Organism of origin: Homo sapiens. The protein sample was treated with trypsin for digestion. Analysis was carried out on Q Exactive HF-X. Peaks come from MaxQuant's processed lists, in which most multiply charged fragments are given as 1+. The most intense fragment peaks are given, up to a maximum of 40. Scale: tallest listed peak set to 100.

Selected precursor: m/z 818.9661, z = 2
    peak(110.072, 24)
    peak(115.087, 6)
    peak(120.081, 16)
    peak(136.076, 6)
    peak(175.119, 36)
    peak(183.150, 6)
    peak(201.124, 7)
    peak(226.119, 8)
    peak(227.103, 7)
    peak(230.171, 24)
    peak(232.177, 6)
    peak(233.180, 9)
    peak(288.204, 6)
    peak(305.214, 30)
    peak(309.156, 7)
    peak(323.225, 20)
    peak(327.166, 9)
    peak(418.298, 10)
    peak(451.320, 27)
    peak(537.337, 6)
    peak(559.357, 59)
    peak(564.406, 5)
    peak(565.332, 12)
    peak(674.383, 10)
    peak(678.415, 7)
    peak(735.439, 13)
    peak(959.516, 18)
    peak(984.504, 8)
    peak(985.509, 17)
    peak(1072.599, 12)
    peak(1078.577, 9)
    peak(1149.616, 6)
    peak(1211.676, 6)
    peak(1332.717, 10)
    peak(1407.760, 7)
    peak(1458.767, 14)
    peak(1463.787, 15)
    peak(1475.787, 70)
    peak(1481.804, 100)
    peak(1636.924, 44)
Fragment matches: 559.357 is y5, 1636.924 is precursor, 175.119 is y1, 305.214 is whole tag, 959.516 is y9, 735.439 is b4, 565.332 is b2, 1072.599 is y10, 674.383 is y6, 1078.577 is b7, 678.415 is b3, 288.204 is y2, 537.337 is a2, 1149.616 is b8, 136.076 is immonium Y
Plausible peptides:
  [+304.2071]-PYLGVEDALSIR, 99%
Chemical formula: C68[13C]7H122N16[15N]2O22
Calculated mass: 1635.9157 Da
Mass error: +1.2 ppm
Bond coverage: 8 of 11
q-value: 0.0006
Protein's organism: Homo sapiens
Order taken from the database: P1-Y2, V5-E6, L9-S10